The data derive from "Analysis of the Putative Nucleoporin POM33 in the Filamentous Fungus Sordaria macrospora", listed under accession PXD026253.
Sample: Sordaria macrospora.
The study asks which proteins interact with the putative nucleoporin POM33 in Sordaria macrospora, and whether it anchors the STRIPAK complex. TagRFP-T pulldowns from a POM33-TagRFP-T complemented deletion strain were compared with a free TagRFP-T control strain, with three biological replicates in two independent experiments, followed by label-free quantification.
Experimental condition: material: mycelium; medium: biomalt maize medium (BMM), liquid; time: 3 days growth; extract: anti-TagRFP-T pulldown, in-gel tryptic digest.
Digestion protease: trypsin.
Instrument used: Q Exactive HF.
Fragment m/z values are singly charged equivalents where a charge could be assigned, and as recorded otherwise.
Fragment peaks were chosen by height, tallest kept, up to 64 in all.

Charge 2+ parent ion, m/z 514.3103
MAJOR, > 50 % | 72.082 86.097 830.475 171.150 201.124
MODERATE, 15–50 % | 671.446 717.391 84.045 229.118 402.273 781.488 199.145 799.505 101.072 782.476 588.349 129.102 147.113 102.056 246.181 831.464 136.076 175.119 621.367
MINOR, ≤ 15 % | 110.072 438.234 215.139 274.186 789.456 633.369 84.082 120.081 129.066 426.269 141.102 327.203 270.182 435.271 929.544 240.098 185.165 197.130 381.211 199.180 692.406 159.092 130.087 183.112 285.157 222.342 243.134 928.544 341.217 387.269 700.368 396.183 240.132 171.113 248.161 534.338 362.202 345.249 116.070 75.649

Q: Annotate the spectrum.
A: {"147.113": "y1 +K", "246.181": "y2 +V", "345.249": "y3 +V", "402.273": "y4 +G", "671.446": "y7 +GVL", "799.505": "y8 +Q", "928.544": "y9 +E", "229.118": "b2 +VE", "129.102": "y1-18", "130.087": "y1-17", "782.476": "y8-17", "396.183": "b4-18", "201.124": "a2", "171.113": "int. LG", "171.150": "int. VV-28", "199.145": "int. VV", "270.182": "int. GVL", "285.157": "int. QGV", "327.203": "int. GVLG", "72.082": "imm. V", "84.045": "imm. E-18", "84.082": "imm. K-17", "86.097": "imm. L/I", "101.072": "imm. Q", "102.056": "imm. E"}

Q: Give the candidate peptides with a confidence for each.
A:
1. VEQGVLGVVK (99%)